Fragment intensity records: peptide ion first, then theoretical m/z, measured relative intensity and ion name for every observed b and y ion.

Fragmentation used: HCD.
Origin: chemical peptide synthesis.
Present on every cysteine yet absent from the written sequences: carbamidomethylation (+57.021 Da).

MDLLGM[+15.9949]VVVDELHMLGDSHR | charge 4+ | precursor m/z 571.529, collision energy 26
175.119 | 5 y1
200.109 | 3 y3++
247.075 | 40 b2
360.159 | 30 b3
399.210 | 18 y3
470.226 | 7 y12+++
473.243 | 8 b4
476.725 | 4 y8++
503.249 | 3 y13+++
514.237 | 4 y4
530.264 | 23 b5
533.267 | 4 y9++
571.258 | 23 y5
597.788 | 7 y10++
604.291 | 7 y16+++
641.985 | 14 y17+++
655.301 | 34 y11++
677.300 | 16 b6
679.680 | 11 y18+++
684.342 | 12 y6
704.836 | 100 y12++
718.022 | 3 y19+++
754.370 | 40 y13++
776.368 | 22 b7
803.904 | 16 y14++
815.383 | 5 y7
875.437 | 4 b8
877.422 | 7 y15++
905.932 | 40 y16++
952.442 | 4 y8
962.474 | 10 y17++

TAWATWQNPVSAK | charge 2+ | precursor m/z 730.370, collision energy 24
147.113 | 8 y1
173.092 | 13 b2
218.150 | 10 y2
305.182 | 25 y3
359.171 | 56 b3
404.250 | 1 y4
430.208 | 37 b4
465.246 | 1 y8++
501.303 | 27 y5
515.769 | 6 y9++
531.256 | 19 b5
551.288 | 4 y10++
615.346 | 41 y6
644.328 | 76 y11++
717.336 | 8 b6
743.405 | 56 y7
845.394 | 8 b7
929.484 | 76 y8
959.437 | 5 b8
1030.532 | 100 y9
1101.569 | 73 y10
1155.558 | 4 b10
1242.590 | 1 b11
1287.648 | 10 y11

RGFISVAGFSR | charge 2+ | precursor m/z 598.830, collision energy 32
175.119 | 89 y1
262.151 | 11 y2
366.214 | 11 b7++
394.724 | 5 b8++
466.241 | 11 y4
474.282 | 11 b4
537.278 | 21 y5
561.314 | 11 b5
636.346 | 16 y6
660.383 | 26 b6
723.378 | 53 y7
731.420 | 32 b7
788.441 | 79 b8
836.462 | 26 y8
935.510 | 32 b9
983.531 | 26 y9
1022.542 | 42 b10
1040.552 | 100 y10

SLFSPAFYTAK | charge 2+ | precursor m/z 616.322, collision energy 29
201.123 | 56 b2
218.150 | 2 y2
319.198 | 6 y3
348.192 | 19 b3
399.213 | 52 y7++
435.224 | 8 b4
442.729 | 7 y8++
482.261 | 9 y4
516.263 | 2 y9++
629.329 | 7 y5
700.366 | 8 y6
797.419 | 100 y7
884.451 | 71 y8
1031.520 | 91 y9

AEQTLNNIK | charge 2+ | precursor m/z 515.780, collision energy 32
147.113 | 23 y1
201.087 | 64 b2
329.146 | 12 b3
374.240 | 18 y3
488.283 | 52 y4
601.367 | 51 y5
702.414 | 100 y6
830.473 | 69 y7

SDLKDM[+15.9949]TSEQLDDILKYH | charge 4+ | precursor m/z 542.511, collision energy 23
156.077 | 14 y1
203.066 | 51 b2
316.150 | 4 b3
319.140 | 6 y2
337.205 | 6 y5++
353.657 | 10 b6++
382.205 | 3 y9+++
394.719 | 10 y6++
404.181 | 11 b7++
447.235 | 7 y3
447.697 | 7 b8++
452.232 | 11 y7++
454.230 | 7 y11+++
487.912 | 3 y12+++
508.774 | 29 y8++
512.219 | 6 b9++
559.272 | 3 b5
560.319 | 13 y4
572.803 | 40 y9++
576.248 | 6 b10++
617.965 | 24 y15+++
637.325 | 51 y10++
655.659 | 100 y16+++
680.841 | 27 y11++
694.002 | 21 y17+++
706.308 | 6 b6
731.365 | 7 y12++
747.817 | 1 b13++
788.430 | 3 y6
807.355 | 6 b7
862.396 | 1 y14++
894.387 | 3 b8
903.457 | 4 y7
1016.541 | 1 y8

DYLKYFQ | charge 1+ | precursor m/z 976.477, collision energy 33
147.076 | 13 y1
279.098 | 100 b2
294.145 | 16 y2
392.182 | 30 b3
457.208 | 3 y3
520.277 | 8 b4
585.303 | 24 y4
683.340 | 47 b5
698.387 | 5 y5
830.408 | 9 b6
861.451 | 1 y6

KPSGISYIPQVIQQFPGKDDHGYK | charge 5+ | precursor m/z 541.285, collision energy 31
147.113 | 8 y1
226.155 | 4 b2
242.150 | 7 b5++
310.145 | 3 y5++
310.176 | 4 y2
313.187 | 1 b3
339.498 | 9 y9+++
367.198 | 10 y3
370.208 | 8 b4
388.521 | 1 y10+++
431.706 | 2 y7++
460.217 | 6 y8++
483.293 | 8 b5
504.257 | 24 y4
508.743 | 84 y9++
511.588 | 2 y13+++
536.295 | 1 b10++
570.325 | 21 b6
582.278 | 13 y10++
619.283 | 6 y5
619.648 | 44 y16+++
646.307 | 4 y11++
706.401 | 4 b13++
710.336 | 9 y12++
733.388 | 100 b7
766.878 | 14 y13++
816.412 | 16 y14++
846.472 | 29 b8
862.405 | 3 y7
880.442 | 5 y15++
919.427 | 10 y8
928.968 | 1 y16++
1016.480 | 30 y9
1163.548 | 5 y10

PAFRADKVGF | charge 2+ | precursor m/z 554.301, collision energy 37
166.086 | 65 y1
169.097 | 17 b2
223.108 | 46 y2
322.176 | 5 y3
329.669 | 8 b6++
393.716 | 44 b7++
443.251 | 43 b8++
450.271 | 4 y4
471.761 | 24 b9++
472.267 | 17 b4
543.304 | 3 b5
658.331 | 53 b6
786.426 | 100 b7
792.436 | 4 y7
885.494 | 9 b8
939.505 | 10 y8
942.516 | 4 b9
1010.542 | 17 y9